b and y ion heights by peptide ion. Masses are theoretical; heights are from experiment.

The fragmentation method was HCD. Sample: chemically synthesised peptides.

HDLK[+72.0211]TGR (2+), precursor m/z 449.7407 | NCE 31
175.119 18 y1
232.140 5 y2
253.093 74 b2
283.650 1 b4++
323.698 1 y5++
333.188 14 y3
362.685 1 b6++
366.177 10 b3
381.211 1 y6++
533.304 24 y4
566.293 8 b4
646.388 73 y5
667.341 2 b5
724.362 3 b6
761.415 100 y6

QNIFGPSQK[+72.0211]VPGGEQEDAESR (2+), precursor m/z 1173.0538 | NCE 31
175.119 8 y1
243.109 8 b2
262.151 1 y2
356.193 18 b3
462.231 11 y4
503.261 3 b4
560.283 1 b5
577.258 5 y5
706.300 6 y6
744.367 2 b7
834.359 7 y7
893.416 7 y16++
921.927 3 y17++
942.442 1 b17++
995.461 1 y18++
1072.542 1 b9
1077.444 5 y10
1171.611 3 b10
1174.497 100 y11
1273.566 9 y12
1325.685 1 b12
1473.682 2 y13
1601.740 3 y14
1688.772 1 y15
1785.825 3 y16
1842.846 2 y17
1989.915 4 y18

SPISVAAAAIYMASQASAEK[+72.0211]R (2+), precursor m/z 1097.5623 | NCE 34
175.119 24 y1
185.092 9 b2
298.176 27 b3
375.235 25 y2
385.208 15 b4
484.277 9 b5
504.278 6 y3
555.314 14 b6
575.315 6 y4
626.351 12 b7
662.347 12 y5
697.388 11 b8
733.384 15 y6
768.425 17 b9
861.442 8 y7
948.474 18 y8
1019.512 33 y9
1150.552 37 y10
1313.615 100 y11
1426.699 59 y12
1497.737 56 y13
1568.774 49 y14
1639.811 46 y15
1710.848 46 y16
1809.916 8 y17
1896.948 8 y18

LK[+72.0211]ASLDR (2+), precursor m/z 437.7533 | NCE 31
175.119 21 y1
290.146 3 y2
293.184 1 b5++
314.207 15 b2
381.211 7 y6++
385.245 4 b3
403.230 3 y3
472.277 1 b4
490.262 22 y4
561.299 100 y5
700.388 1 b6
761.415 29 y6

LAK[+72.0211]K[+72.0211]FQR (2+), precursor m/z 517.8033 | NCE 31
175.119 77 y1
185.128 45 b2
303.178 27 y2
325.685 3 y4++
385.245 32 b3
425.743 64 y5++
430.747 1 b6++
450.246 70 y3
461.261 26 y6++
585.361 6 b4
650.362 100 y4
732.429 2 b5
850.478 96 y5
921.515 77 y6

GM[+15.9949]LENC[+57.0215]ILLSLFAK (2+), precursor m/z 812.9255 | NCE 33
147.113 24 y1
205.064 100 b2
218.150 25 y2
318.148 29 b3
365.218 38 y3
447.191 9 b4
478.302 19 y4
561.234 5 b5
565.334 56 y5
678.419 43 y6
791.503 53 y7
904.587 28 y8

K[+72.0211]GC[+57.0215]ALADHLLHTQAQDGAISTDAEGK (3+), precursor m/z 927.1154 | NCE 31
147.113 23 y1
204.134 99 y2
258.145 100 b2
333.177 61 y3
354.164 4 y7++
394.684 5 b7++
404.214 66 y4
418.175 6 b3
519.241 7 y5
532.249 11 y11++
596.278 15 y12++
602.297 13 b5
620.289 24 y6
707.321 78 y7
814.879 15 y16++
820.405 18 y8
858.928 3 b15++
871.421 20 y17++
891.442 7 y9
916.441 9 b16++
925.420 12 b8
927.963 54 y18++
944.952 21 b17++
948.463 79 y10
996.493 18 y19++
1038.504 25 b9
1054.006 17 y20++
1063.490 31 y11
1089.525 38 y21++
1146.067 29 y22++
1181.585 42 y23++
1191.549 24 y12
1224.085 3 b23++
1262.586 52 y13
1290.111 15 y25++
1491.692 12 y15
1517.753 3 b13
1628.751 7 y16
1831.876 6 b16